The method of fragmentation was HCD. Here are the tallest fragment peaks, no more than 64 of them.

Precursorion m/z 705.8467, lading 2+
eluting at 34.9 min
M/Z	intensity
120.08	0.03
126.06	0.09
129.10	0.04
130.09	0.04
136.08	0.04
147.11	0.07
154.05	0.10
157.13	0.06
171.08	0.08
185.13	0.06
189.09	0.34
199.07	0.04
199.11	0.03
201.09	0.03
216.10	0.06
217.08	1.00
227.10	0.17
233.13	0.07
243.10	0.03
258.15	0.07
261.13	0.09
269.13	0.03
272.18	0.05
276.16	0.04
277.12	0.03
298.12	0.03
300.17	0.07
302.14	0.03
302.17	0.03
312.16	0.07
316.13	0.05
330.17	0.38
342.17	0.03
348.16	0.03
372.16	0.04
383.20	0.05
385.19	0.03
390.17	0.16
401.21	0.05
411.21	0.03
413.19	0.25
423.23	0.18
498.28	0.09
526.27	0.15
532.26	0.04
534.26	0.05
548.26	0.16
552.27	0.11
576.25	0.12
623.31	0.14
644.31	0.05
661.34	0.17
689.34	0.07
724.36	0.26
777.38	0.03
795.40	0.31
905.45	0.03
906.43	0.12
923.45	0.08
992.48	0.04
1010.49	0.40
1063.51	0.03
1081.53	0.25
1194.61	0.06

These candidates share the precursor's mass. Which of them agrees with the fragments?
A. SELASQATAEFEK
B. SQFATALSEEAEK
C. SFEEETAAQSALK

A - SELASQATAEFEK. b and y ion matches: 14 for A, 3 for B and 1 for C.

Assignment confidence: 0.99
Fragment assignments:
imm(F)	120.08
y1-H2O	129.10
y1-NH3	130.09
y1	147.11
internal LA-CO	157.13
internal LA	185.13
a2	189.09
b2-H2O	199.07
internal AE	201.09
internal SQ	216.10
b2	217.08
y2-H2O	258.15
y2	276.16
internal EF	277.12
a3	302.17
b3-H2O	312.16
b3	330.17
internal AEF	348.16
b4-H2O	383.20
b4	401.21
y3	423.23
y10-H2O++	532.26
y4-H2O	534.26
y4	552.27
y5	623.31
y6	724.36
y7-H2O	777.38
y7	795.40
y8-H2O	905.45
y8-NH3	906.43
y8	923.45
y9-H2O	992.48
y9	1010.49
y10-H2O	1063.51
y10	1081.53
y11	1194.61